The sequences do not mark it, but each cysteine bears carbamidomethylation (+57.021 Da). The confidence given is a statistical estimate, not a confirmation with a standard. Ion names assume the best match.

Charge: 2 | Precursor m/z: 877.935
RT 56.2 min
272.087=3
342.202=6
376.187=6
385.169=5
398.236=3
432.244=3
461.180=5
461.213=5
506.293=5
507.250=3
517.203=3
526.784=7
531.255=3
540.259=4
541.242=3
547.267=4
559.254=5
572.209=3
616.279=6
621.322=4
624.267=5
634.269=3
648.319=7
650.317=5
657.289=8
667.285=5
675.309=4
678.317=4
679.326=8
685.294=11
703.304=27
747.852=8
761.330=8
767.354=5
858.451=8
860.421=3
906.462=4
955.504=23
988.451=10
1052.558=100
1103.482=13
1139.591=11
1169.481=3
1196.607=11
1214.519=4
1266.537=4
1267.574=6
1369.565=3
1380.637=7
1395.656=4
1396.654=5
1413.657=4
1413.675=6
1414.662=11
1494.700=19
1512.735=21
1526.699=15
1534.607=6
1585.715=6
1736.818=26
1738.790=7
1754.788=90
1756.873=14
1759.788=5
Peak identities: {"b3+": 342.20, "y4+": 432.24, "int PPPLT": 506.29, "y10++": 526.78, "a5+": 531.26, "b5-H2O+": 541.24, "y5+": 547.27, "b5+": 559.25, "b6+": 616.28, "int PPPLTD": 621.32, "y6+": 648.32, "a7+": 675.31, "b7-H2O+": 685.29, "b7+": 703.30, "y8+": 858.45, "y9+": 955.50, "y10+": 1052.56, "y11+": 1139.59, "y12+": 1196.61, "b14+": 1380.64, "y14-H2O+": 1395.66, "y14-NH3+": 1396.65, "y14+": 1413.68, "y15-H2O+": 1494.70, "y15+": 1512.74}
Match: EIVGCGSPPPLTDGDIK
ID confidence: high, 90%
Runners-up: ELVGCGSPPPLTDGDIK - very low, 10%
The sequence fits with Ile and with Leu.
PTMs: only the fixed ones; Formula: C75H123N19O27S; Cleavages seen: 11 of 16; Residues the ladder does not order: E1-I2, G4-C5, P10-L11, D15-K17

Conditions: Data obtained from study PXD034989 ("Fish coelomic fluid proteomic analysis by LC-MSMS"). Digestion enzyme: trypsin. The data come from timsTOF Pro.